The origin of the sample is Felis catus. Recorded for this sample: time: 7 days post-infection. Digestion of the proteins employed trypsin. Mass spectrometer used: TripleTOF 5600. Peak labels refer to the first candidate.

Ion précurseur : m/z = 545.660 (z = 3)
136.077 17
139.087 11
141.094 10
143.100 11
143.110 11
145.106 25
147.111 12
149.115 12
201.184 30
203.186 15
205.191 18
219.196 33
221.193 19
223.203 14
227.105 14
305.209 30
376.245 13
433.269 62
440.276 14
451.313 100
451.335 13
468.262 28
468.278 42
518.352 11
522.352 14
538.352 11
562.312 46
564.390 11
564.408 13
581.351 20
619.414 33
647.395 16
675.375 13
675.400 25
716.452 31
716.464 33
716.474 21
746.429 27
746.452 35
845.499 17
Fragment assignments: 451.313 = y1; 564.408 = y2; 468.278 = b1; 581.351 = b2; 440.276 = a1; 136.077 = immonium Y
Candidate peptides:
1. [iTRAQ8plex]-YLNTQFIK[iTRAQ8plex] [95%]
Calculated mass: 1633.9653 Da
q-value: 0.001
Species: Felis catus
Precursor neutral mass: 1633.958 Da